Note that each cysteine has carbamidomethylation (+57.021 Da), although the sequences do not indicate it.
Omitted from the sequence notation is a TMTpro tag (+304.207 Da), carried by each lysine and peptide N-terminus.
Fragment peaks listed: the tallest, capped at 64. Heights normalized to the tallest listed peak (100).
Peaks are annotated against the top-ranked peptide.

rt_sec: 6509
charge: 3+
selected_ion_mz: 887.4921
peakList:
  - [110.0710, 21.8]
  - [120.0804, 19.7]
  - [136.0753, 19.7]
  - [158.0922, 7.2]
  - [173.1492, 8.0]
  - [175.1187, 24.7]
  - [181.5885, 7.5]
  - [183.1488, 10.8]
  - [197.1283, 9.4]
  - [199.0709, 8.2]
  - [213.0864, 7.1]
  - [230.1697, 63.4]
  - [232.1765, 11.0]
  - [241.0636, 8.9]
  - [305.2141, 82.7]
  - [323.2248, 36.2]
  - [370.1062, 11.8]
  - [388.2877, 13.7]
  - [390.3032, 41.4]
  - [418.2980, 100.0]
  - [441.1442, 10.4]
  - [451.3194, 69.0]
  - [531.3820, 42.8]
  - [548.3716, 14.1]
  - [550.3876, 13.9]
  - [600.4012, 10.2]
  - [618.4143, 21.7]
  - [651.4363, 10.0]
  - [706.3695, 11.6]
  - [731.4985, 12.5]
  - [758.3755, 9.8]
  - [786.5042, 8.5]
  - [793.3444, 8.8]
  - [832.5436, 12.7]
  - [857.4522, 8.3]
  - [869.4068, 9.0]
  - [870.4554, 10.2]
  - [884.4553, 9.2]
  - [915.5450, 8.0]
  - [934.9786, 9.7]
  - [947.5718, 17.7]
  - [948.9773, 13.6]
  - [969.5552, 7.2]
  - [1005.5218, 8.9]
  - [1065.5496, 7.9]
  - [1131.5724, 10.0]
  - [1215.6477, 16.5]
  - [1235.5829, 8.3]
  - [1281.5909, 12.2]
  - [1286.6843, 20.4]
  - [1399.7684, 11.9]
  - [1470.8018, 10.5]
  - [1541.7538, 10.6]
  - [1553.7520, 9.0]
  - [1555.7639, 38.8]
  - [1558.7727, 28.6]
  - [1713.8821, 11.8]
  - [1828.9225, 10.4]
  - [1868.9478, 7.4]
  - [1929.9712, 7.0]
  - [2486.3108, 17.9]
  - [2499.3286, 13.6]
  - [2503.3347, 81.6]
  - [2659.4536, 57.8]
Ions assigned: nothing assigned
Peptide: none found

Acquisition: Taxon: Mus musculus. Sample conditions: material: chondrocytes; extract: total protein (unenriched); fraction: 05. The proteins had been digested by trypsin. Mass spectrometer used: Orbitrap Fusion Lumos.